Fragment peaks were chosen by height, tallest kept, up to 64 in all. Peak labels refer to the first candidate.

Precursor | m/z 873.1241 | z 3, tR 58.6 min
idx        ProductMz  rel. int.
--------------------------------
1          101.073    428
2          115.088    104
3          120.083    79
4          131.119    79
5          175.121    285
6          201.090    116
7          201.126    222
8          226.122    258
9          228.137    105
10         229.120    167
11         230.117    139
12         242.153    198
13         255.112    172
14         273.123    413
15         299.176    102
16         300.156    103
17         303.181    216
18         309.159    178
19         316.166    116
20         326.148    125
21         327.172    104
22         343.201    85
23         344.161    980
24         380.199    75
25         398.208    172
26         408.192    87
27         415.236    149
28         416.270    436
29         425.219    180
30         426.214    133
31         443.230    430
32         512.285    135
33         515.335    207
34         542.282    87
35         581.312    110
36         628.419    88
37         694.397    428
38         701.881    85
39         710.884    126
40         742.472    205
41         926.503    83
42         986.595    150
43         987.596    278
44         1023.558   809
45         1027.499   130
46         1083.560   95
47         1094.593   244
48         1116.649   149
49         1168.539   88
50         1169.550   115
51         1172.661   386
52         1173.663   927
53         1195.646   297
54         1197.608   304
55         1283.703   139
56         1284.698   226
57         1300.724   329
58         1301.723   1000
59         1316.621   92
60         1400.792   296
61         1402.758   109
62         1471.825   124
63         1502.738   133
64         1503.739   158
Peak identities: y1 +R at 175.121, y7 at 926.503, y8 +P at 1023.558, y8^2+ at 512.285, y9 +A at 1094.593, y10 +T at 1195.646, y12^2+ +PQ at 710.884, b2 +TQ at 230.117, b3 +I at 343.201, b5 +TH at 581.312, b6 +I at 694.397, b9 +PYE at 1083.560, b9^2+ at 542.282, b10 +N at 1197.608, y12-H2O at 1402.758, y12-H2O^2+ at 701.881, int PQT-H2O at 309.159, int PQT at 327.172, int PQTA at 398.208, Q immonium at 101.073, F immonium at 120.083
Hits: {"TQITHIPYENPQTAPNFVMFLR": "99%"}
Mods: none
Molecular formula: C120H181N31O33S
Mass error: +13.2 ppm
Share of listed intensity explained: 30%
Measured neutral mass: 2616.350 Da
Order not shown by the fragments: T1-Q2, T4-H5, P7-E9, P11-Q12, N16-L21
Looks chimeric with: GSQAVQGELMNLVLQR (2+, m/z 871.98): b3 at 273.123, y2 at 303.181, b4 at 344.161, y3 at 416.270, b5 at 443.230, y4 at 515.335, y5 at 628.419, y6 at 742.472, y8 at 986.595, y10 at 1172.661, y11 at 1300.724

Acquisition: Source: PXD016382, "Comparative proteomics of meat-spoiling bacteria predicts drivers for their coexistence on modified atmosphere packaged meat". The sample: material: bacterial cells; medium: meat simulation medium; time: exponential growth phase. Protease used: trypsin. Fragmentation: HCD; instrument: Q Exactive HF-X.